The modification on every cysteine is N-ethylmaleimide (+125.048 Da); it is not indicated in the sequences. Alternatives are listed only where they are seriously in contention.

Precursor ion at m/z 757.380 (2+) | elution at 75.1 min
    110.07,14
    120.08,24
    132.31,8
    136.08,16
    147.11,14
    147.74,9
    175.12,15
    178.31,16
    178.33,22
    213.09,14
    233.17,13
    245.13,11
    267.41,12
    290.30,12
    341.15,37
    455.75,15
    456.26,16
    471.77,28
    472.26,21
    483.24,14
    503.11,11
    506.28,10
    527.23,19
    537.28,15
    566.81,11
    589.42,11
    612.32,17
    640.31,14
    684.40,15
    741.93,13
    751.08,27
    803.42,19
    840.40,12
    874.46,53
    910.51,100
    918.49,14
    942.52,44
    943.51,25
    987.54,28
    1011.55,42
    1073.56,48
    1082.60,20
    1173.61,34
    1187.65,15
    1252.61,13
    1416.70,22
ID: PDQWLAIDEIADK (prob. 99%)
PTMs: none
Intensity explained: 27%
Observed mass: 1512.745 Da
Stretches of unproven order: I7-A11
Labelled peaks: 147.11 = y(1) | 803.42 = y(7) | 874.46 = y(8) | 987.54 = y(9) | 1173.61 = y(10) | 1416.70 = y(12) | 213.09 = b(2) | 341.15 = b(3) | 527.23 = b(4) | 640.31 = b(5) | 1252.61 = b(11)

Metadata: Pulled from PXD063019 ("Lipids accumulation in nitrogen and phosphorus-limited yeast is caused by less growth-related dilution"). Organisms in this study: Yarrowia lipolytica and Rhodotorula toruloides. Conditions of this sample: strain: IFO0880; material: cells; method: label-free data-dependent acquisition, Orbitrap Fusion Lumos. Proteins were digested with trypsin. Fragmentation: HCD.